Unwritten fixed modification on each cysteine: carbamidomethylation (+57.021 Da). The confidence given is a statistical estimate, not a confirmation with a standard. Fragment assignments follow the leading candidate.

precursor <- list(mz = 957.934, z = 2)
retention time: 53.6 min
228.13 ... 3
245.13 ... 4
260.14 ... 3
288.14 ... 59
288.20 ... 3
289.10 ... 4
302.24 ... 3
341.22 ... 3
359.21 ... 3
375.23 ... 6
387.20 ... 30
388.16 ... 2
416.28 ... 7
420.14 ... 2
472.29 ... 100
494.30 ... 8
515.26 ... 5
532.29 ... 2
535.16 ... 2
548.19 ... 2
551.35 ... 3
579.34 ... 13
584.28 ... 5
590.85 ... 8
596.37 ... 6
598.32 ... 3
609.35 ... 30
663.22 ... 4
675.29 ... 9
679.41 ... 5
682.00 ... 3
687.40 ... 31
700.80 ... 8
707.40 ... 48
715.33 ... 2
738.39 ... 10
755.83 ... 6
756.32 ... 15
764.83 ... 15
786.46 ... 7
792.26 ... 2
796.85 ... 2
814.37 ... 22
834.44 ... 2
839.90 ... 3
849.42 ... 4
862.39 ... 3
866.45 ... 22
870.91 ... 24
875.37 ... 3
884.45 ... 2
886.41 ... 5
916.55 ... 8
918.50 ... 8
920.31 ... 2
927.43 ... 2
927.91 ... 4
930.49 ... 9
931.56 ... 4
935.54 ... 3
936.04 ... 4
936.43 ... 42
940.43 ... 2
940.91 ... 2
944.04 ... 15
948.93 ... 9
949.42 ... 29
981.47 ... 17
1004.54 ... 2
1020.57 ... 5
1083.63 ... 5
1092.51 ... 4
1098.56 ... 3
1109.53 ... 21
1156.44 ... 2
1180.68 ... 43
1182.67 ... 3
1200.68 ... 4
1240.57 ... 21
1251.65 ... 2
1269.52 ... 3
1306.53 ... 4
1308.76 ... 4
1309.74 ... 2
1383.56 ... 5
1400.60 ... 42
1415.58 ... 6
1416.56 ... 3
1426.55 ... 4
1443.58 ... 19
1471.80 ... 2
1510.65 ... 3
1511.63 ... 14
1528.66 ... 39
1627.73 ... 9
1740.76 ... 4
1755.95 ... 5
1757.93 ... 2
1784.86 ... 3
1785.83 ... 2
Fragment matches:
288.20 → y(2)
375.23 → y(3)
472.29 → y(4)
609.35 → y(5)
738.39 → y(6)
866.45 → y(7)
981.47 → y(8)
1109.53 → y(9)
1240.57 → y(10)
1400.60 → y(11)
700.80 → y(11)²⁺
1528.66 → y(12)
764.83 → y(12)²⁺
1627.73 → y(13)
814.37 → y(13)²⁺
870.91 → y(14)²⁺
288.14 → b(2)
387.20 → b(3)
515.26 → b(4)
675.29 → b(5)
1306.53 → b(10)
1443.58 → b(11)
1740.76 → b(14)
849.42 → y(7)-NH3
1092.51 → y(9)-NH3
1383.56 → y(11)-NH3
1510.65 → y(12)-H2O
1511.63 → y(12)-NH3
755.83 → y(12)-H2O²⁺
756.32 → y(12)-NH3²⁺
862.39 → y(14)-NH3²⁺
1426.55 → b(11)-NH3
260.14 → a(2)
359.21 → a(3)
1415.58 → a(11)
948.93 → p-H2O²⁺
949.42 → p-NH3²⁺
228.13 → int VQ
289.10 → int QC
341.22 → int LVQ
388.16 → int VQC
420.14 → int QCM
535.16 → int CMQD
548.19 → int QCMQ
Plausible peptides:
1. [+43.0058]-MLVQCMQDQEHPSIR | 0.99
PTMs: carbamylation on the N-terminus
Formula: C77H127N25O26S3
Calculated mass: 1913.8546 Da
Explained intensity: 63%
Backbone bonds with an ion: 14 of 14
Protein: Importin-5 (IPO5, O00410)
Protein positions: 176-190
Protein's organism: Homo sapiens
Observed mass: 1913.853 Da

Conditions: The sample was sourced from Homo sapiens. Enzyme: trypsin. Spectra were acquired by HCD fragmentation.